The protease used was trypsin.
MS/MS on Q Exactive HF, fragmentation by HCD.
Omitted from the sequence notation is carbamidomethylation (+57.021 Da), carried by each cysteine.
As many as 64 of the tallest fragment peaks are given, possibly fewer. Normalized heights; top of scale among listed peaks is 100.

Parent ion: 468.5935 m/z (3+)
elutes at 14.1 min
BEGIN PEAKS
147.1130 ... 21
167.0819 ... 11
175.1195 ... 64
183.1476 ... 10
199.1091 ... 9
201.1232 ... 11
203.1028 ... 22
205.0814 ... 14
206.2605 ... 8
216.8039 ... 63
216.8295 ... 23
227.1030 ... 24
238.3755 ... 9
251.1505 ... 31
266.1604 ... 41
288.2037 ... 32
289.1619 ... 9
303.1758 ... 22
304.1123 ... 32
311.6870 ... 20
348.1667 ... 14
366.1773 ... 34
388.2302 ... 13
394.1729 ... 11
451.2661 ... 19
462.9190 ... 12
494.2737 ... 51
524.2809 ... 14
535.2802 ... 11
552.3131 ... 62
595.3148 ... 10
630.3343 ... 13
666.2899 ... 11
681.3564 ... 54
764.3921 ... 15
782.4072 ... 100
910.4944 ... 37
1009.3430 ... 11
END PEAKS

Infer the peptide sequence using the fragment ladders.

In neutral form, the 3+ precursor at m/z 468.5935 has a mass of 1402.759 Da.

y series, read from the C-terminus, starting from water plus a proton (19.018):
y1 175.1195: +156.1017 = R
y2 288.2037: +113.0842 = L/I
y3 451.2661: +163.0624 = Y
y4 552.3131: +101.0470 = T
y5 681.3564: +129.0433 = E
y6 782.4072: +101.0508 = T
y7 910.4944: +128.0872 = K
Delta mass, final y ion to intact peptide (MH+): 493.27 = a stretch that the mass alone does not identify

That gives <gap 493.27>KTETYLR; these steps do not settle the rest. I and L are not distinguished.

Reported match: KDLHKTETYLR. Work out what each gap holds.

493.27: KDLH, 493.265 by calculation
Peptide mass: 1402.757 Da (calculated).

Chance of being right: 99%
Marked peaks:
- 782.4072: y6
- 175.1195: y1
- 552.3131: y4
- 681.3564: y5
- 494.2737: b4
- 266.1604: HK internal
- 910.4944: y7
- 366.1773: DLH internal
- 288.2037: y2
- 251.1505: LH internal
- 227.1030: b2-NH3
- 303.1758: b5-NH3²⁺
- 311.6870: b5²⁺
- 451.2661: y3
- 764.3921: y6-H2O
- 524.2809: y8²⁺
- 462.9190: p-NH3³⁺
- 535.2802: y4-NH3